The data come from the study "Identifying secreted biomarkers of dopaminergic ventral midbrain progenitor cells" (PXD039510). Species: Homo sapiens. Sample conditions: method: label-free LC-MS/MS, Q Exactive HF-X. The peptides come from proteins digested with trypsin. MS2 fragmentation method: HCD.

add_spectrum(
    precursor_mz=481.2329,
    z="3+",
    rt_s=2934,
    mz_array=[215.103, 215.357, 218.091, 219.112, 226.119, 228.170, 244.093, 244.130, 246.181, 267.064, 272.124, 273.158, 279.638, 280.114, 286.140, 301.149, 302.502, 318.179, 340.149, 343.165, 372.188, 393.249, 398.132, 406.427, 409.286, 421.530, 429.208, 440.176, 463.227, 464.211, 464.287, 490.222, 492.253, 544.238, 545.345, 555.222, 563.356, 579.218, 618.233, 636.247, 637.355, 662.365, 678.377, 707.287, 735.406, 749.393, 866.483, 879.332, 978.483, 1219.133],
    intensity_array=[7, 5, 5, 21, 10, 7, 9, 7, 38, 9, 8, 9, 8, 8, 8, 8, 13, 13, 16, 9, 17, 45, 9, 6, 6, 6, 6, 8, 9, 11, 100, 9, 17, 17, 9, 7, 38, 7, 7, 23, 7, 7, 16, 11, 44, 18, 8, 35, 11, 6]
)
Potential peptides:
  C(+119.00)LKDGAGDVAFVK: fairly high, 85%
Modified residues: cysteinylation on C1; Elemental formula: C61H100N16O20S2; Bond coverage: 9 of 12; From protein: Serotransferrin (TF, P02787); Protein positions: 213-225; Precursor neutral mass: 1440.677 Da
Fragment annotation: 246.181 [y2+ +VK], 393.249 [y3+ +F], 464.287 [y4+ +A], 563.356 [y5+ +V], 678.377 [y6+ +D], 735.406 [y7+ +G], 978.483 [y10+ +DGA], 579.218 [b4+], 636.247 [b5+ +G], 707.287 [b6+ +A], 879.332 [b8+ +GD], 440.176 [b8++], 228.170 [y2-H2O+], 618.233 [b5-H2O+], 215.103 [DV internal], 219.112 [AF internal], 244.093 [DGA internal], 244.130 [KD internal], 272.124 [GDV internal], 286.140 [DVA internal], 301.149 [KDG internal], 318.179 [VAF internal], 372.188 [KDGA internal]